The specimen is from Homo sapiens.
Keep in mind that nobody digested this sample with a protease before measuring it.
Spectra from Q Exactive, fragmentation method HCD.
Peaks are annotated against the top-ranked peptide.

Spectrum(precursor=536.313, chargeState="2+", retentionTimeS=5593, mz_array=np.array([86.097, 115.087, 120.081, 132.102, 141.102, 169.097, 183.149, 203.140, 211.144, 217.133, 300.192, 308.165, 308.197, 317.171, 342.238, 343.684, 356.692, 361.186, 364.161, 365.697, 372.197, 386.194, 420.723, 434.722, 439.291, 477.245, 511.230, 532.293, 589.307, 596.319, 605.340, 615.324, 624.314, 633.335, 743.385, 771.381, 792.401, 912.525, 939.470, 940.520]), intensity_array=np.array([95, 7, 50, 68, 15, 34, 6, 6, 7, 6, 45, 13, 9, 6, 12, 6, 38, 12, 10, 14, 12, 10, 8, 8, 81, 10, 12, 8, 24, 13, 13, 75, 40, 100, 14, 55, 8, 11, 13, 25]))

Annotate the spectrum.
- 132.102: y1 +L
- 342.238: y3 +PL
- 439.291: y4 +P
- 532.293: b4
- 633.335: b5 +T
- 317.171: b5++
- 365.697: b6++ +P
- 940.520: b8 +PL
- 615.324: b5-H2O
- 308.165: b5-H2O++
- 356.692: b6-H2O++
- 605.340: a5
- 912.525: a8
- 183.149: PL-CO internal
- 211.144: PL internal
- 308.197: PPL internal
- 86.097: imm. L/I
- 120.081: imm. F

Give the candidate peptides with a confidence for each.
RDFLTPPLL, probability 0.99